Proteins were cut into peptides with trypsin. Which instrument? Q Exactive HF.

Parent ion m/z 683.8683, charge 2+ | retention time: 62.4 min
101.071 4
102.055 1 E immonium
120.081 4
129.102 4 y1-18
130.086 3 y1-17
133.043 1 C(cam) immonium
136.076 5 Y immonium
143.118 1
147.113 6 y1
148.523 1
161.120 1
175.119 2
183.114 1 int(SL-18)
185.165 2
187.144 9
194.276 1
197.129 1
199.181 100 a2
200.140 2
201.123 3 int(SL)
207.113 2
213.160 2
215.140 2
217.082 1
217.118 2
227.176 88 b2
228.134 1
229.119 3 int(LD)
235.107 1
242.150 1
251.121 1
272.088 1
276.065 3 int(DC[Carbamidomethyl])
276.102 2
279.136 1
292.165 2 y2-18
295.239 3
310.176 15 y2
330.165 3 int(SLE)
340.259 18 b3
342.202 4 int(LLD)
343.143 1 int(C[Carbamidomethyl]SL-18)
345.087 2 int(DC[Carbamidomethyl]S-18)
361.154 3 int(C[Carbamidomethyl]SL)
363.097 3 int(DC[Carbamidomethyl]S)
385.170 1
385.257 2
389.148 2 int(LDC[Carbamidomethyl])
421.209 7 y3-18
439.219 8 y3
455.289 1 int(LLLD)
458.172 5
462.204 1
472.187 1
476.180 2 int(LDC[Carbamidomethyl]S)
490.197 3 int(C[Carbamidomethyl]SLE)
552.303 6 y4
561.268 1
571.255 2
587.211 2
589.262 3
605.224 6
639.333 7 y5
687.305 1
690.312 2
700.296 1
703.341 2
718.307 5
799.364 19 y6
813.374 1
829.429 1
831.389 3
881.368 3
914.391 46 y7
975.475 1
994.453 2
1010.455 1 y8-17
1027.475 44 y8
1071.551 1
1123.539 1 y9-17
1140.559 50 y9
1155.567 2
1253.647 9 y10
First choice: ILLLDC[Carbamidomethyl]SLEYK (99%)
Mods: carbamidomethylation on C6; Monoisotopic mass: 1365.7214 Da; Precursor error: +0.5 ppm; Bond coverage: 10 of 10; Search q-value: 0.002; Residues whose order the peaks leave open: none